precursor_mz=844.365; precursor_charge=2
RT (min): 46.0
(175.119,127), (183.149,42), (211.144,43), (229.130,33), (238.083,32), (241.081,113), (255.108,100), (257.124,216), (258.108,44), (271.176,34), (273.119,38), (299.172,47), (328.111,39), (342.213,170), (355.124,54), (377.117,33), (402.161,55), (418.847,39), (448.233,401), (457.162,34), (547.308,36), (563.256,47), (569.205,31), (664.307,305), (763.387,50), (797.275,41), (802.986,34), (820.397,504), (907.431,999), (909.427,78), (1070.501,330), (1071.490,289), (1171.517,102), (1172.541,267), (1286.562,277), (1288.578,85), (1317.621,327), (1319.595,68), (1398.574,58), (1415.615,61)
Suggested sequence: GSQEDTYSGVTDC(cam)IR
Posterior probability: 99%
Chemical formula: C67H106N20O29S
Matched intensity: 59%
Backbone bonds with an ion: 9 of 14
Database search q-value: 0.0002
Observed mass: 1686.715 Da
Order not shown by the fragments: G1-Q3, D5-T6, G9-V10, C13-I14
Peak labels: y(1) 175.119 | y(3) 448.233 | y(4) 563.256 | y(5) 664.307 | y(7) 820.397 | y(8) 907.431 | y(9) 1070.501 | y(11) 1286.562 | y(12) 1415.615 | b(3) 273.119 | b(4) 402.161 | y(2)-NH3 271.176 | y(12)-NH3 1398.574 | b(3)-H2O 255.108 | int QE 258.108

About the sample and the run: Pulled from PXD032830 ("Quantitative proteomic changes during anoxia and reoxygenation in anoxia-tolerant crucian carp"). Recorded for this sample: organism: Carassius carassius. Protein digestion was performed with trypsin. For these measurements the instrument was Q Exactive.